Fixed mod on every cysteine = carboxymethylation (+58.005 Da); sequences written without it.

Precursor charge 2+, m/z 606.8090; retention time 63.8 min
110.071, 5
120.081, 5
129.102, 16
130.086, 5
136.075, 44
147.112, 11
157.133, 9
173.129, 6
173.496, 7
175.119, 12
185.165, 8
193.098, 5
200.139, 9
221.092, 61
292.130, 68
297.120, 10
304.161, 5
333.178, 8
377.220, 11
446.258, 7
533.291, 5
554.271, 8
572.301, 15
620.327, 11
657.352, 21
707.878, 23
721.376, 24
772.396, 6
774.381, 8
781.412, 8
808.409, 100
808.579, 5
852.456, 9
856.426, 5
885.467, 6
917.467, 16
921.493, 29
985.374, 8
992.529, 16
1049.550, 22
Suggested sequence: YGAISTSSLGEK (99%)
Modified residues: none
Monoisotopic mass: 1211.6034 Da
Error: +0.1 ppm
Cleavages seen: 10 of 11
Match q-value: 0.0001
Organism: Homo sapiens
Ions assigned:
110.071, 5 [unassigned]
120.081, 5 [unassigned]
129.102, 16 [y(1)-H2O]
130.086, 5 [y(1)-NH3]
136.075, 44 [imm Y]
147.112, 11 [y(1)]
157.133, 9 [unassigned]
173.129, 6 [unassigned]
173.496, 7 [unassigned]
175.119, 12 [unassigned]
185.165, 8 [unassigned]
193.098, 5 [a(2)]
200.139, 9 [unassigned]
221.092, 61 [b(2)]
292.130, 68 [b(3)]
297.120, 10 [unassigned]
304.161, 5 [unassigned]
333.178, 8 [y(3)]
377.220, 11 [unassigned]
446.258, 7 [y(4)]
533.291, 5 [y(5)]
554.271, 8 [unassigned]
572.301, 15 [unassigned]
620.327, 11 [y(6)]
657.352, 21 [unassigned]
707.878, 23 [unassigned]
721.376, 24 [y(7)]
772.396, 6 [unassigned]
774.381, 8 [unassigned]
781.412, 8 [unassigned]
808.409, 100 [y(8)]
808.579, 5 [unassigned]
852.456, 9 [unassigned]
856.426, 5 [unassigned]
885.467, 6 [unassigned]
917.467, 16 [unassigned]
921.493, 29 [y(9)]
985.374, 8 [unassigned]
992.529, 16 [y(10)]
1049.550, 22 [y(11)]

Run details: Sample organism: Homo sapiens. The sample: material: immortalized podocytes, streptavidin pulldown; treatment: BioID bait Rac1; genotype: nucleotide-free mutant. The proteins underwent trypsin digestion. Instrument: Orbitrap Fusion.